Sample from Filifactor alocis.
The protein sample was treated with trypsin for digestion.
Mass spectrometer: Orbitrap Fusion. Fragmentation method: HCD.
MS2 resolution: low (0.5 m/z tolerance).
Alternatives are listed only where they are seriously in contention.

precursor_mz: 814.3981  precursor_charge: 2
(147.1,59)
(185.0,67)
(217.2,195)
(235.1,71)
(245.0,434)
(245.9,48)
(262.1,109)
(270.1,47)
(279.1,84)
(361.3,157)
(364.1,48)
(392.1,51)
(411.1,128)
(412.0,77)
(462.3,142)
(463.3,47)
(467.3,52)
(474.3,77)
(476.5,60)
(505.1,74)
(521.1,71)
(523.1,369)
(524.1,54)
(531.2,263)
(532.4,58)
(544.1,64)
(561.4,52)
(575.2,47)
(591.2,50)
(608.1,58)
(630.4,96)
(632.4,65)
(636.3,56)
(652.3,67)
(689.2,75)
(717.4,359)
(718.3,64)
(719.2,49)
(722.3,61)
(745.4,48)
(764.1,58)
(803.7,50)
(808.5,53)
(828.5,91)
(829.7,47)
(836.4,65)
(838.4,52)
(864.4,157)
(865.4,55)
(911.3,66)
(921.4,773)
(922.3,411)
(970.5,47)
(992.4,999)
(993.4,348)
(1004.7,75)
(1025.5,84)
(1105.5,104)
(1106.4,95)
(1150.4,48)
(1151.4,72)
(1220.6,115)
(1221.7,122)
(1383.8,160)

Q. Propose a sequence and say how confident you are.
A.
- DEYDLAGFSVGIVDK | 99%

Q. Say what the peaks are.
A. 147.1 [y1]; 262.1 [y2]; 361.3 [y3]; 474.3 [y4]; 531.2 [y5]; 630.4 [y6]; 717.4 [y7]; 864.4 [y8]; 921.4 [y9]; 992.4 [y10]; 1105.5 [y11]; 1220.6 [y12]; 1383.8 [y13]; 245.0 [b2]; 523.1 [b4]; 636.3 [b5]; 764.1 [b7]; 911.3 [b8]; 505.1 [b4-H2O]; 689.2 [b6-H2O]; 217.2 [a2]; 608.1 [a5]; 524.1 [b4 M+1]; 718.3 [y7 M+1]; 865.4 [y8 M+1]; 922.3 [y9 M+1]; 993.4 [y10 M+1]

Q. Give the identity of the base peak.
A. What appears at m/z 992.4 is y10, namely the last 10 residues (AGFSVGIVDK), charge 1+.